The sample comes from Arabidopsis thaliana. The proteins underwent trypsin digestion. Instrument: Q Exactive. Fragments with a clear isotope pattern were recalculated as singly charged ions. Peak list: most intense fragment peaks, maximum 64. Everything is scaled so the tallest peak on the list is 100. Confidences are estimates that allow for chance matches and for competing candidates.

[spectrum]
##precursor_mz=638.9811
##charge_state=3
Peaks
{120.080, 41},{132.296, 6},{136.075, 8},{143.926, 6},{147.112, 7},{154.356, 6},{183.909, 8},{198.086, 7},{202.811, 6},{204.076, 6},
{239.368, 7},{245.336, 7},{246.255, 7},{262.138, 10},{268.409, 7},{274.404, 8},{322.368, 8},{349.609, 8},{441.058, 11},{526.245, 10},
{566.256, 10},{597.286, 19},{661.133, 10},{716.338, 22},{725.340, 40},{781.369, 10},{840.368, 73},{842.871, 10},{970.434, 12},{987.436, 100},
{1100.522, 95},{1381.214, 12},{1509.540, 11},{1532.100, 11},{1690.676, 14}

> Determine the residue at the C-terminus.
K (lysine).

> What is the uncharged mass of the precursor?
The neutral mass is 1913.921 Da, from (m/z − 1.00728) × 3.

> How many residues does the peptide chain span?
Peptide length = 16 residues.

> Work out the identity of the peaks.
147.11 -> y(1), 262.14 -> y(2), 526.25 -> y(4), 597.29 -> y(5), 725.34 -> y(6), 840.37 -> y(7), 987.44 -> y(8), 1100.52 -> y(9), 716.34 -> b(6), 120.08 -> F immonium, 136.08 -> Y immonium

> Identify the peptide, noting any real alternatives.
EKVNNMVLFDQATYDK (confident)

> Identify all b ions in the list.
b6.

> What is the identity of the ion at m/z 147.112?
Peak at m/z 147.112, assigned y(1): the last residue (K), charge 1+.

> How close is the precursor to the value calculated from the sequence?
m/z (calc) = 638.9804; error = +1.1 ppm.